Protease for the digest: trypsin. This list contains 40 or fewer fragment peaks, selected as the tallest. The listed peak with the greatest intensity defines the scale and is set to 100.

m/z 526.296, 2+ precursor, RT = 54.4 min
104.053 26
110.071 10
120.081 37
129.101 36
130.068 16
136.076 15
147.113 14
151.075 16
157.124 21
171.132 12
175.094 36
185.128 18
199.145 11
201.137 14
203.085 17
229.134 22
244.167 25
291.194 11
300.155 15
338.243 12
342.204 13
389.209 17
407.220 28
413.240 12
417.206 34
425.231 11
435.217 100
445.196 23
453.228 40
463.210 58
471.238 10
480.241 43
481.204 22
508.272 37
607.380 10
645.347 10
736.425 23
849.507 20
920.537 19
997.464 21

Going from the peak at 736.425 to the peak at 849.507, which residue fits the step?
Observed difference: 113.082. Matching residue: leucine or isoleucine (L/I). Residue mass: 113.084.

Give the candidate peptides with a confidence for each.
MAIELFLSK, 0.99

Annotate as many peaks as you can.
104.05 (imm. M) | 120.08 (imm. F) | 129.10 (y1-H2O) | 147.11 (y1) | 203.09 (b2) | 607.38 (y5) | 736.43 (y6) | 849.51 (y7) | 920.54 (y8)

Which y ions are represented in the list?
y1, y5, y6, y7 and y8.

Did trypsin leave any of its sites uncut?
No site was missed.

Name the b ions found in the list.
b2.

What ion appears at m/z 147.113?
Peak m/z 147.113 -> y1: the last residue (K), charge 1+.